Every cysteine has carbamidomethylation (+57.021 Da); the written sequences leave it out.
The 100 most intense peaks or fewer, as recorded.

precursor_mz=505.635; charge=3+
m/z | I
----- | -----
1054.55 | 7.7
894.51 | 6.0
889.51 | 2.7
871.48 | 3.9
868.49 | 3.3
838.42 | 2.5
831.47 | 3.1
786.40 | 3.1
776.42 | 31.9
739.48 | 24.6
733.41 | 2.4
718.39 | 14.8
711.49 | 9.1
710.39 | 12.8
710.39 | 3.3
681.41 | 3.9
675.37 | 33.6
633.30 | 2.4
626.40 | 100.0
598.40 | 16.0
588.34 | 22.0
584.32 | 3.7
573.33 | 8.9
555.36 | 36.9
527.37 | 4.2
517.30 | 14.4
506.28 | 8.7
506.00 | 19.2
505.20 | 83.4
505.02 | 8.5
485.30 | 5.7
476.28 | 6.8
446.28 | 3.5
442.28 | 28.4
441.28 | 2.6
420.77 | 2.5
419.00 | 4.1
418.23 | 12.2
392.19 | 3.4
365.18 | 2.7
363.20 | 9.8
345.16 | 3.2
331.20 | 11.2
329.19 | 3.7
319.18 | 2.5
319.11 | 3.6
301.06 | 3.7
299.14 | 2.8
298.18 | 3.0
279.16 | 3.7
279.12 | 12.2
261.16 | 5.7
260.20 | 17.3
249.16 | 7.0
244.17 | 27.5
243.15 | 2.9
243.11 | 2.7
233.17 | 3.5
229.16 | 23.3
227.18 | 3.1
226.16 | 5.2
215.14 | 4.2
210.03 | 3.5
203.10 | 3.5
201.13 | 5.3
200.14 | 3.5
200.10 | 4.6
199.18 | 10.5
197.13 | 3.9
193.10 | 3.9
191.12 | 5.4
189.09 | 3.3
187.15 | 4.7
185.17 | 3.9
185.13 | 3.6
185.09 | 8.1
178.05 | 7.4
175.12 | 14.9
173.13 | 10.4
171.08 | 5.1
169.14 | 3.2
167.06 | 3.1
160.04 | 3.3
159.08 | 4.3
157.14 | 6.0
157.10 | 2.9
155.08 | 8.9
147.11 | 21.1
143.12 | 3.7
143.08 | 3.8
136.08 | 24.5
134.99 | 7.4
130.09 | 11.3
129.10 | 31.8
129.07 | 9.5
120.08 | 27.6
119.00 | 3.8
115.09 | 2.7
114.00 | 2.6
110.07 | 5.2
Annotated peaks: y1 +K 147.11; y2 +P 244.17; y3 +S 331.20; y4 +S 418.23; y5 +V 517.30; y6 +A 588.34; y7 +S 675.37; y8 +T 776.42; y9 +L 889.51; b3 +RAT 329.19; b4 +I 442.28; b5 +L 555.36; b6 +A 626.40; b7 +L 739.48; b8++ +T 420.77; y1-H2O 129.10; y1-NH3 130.09; y2-H2O 226.16; y3-H2O++ 157.10; a5 527.37; a6 598.40; a7 711.49; int. LA-CO 157.14; int. SA 159.08; int. TS-H2O 171.08; int. SP 185.09; int. LA 185.13; int. TI-CO 187.15; int. TS 189.09; int. TI-H2O 197.13; int. TI 215.14
Ranked matches:
1. RATILALTSAVSSPK (secure, 99%)
Modified residues: none
Bond coverage: 12 of 14
Source protein: Translation initiation factor eIF2B subunit delta (GCD2, P12754)
Position in protein: 119-133
Precursor neutral mass: 1513.883 Da
Order not shown by the fragments: R1-T3

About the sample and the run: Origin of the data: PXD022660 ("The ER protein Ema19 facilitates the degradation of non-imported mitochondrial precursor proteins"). Species listed for the study: Chlamydomonas reinhardtii and Saccharomyces cerevisiae. Experimental condition: material: cell lysate; medium: full medium with 2% glucose; extract: GFP-Trap co-immunoprecipitation, on-bead tryptic digest. The digestion used trypsin. Recorded on Q Exactive HF. Fragments with a clear isotope pattern were recalculated as singly charged ions.